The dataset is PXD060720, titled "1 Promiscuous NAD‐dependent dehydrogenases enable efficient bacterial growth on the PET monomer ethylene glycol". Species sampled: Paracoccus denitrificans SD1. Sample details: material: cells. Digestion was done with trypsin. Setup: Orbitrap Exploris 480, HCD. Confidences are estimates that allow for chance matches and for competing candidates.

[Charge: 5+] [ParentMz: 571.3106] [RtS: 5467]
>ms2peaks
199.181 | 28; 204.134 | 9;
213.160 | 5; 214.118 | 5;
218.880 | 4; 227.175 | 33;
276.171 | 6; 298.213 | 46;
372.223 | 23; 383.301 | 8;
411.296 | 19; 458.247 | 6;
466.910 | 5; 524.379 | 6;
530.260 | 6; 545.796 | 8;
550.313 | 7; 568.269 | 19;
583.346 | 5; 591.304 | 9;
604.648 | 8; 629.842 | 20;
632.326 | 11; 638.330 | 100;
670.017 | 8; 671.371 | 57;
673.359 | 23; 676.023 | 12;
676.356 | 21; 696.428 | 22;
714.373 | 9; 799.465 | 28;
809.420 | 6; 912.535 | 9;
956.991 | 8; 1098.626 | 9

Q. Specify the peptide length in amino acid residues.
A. It has 28 residues.

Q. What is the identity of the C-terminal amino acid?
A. Lysine (K).

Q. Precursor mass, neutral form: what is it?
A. Computed: 2851.517 Da. Method: (m/z − 1.00728) × 5.

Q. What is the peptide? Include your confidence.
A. ILAILGDMITTDHISPAGSFKPTTPAGK
Certainty: 99%

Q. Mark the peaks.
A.
638.330 → y19+++
671.371 → y7
298.213 → b3
227.175 → b2
799.465 → y8
199.181 → a2
673.359 → y14++
372.223 → y4
696.428 → b7
676.356 → y20+++ isotope
629.842 → y13++
411.296 → b4
676.023 → y20+++
204.134 → y2
604.648 → y18+++
956.991 → y19++
383.301 → a4
545.796 → y11++
524.379 → b5
276.171 → internal-FK

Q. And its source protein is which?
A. Aconitate hydratase (Pden_4301, A1BA21), residues 691 to 718.

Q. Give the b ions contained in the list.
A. b2, b3, b4, b5 and b7.

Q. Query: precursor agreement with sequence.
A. Since the calculated m/z is 571.3103, the error works out to +0.4 ppm.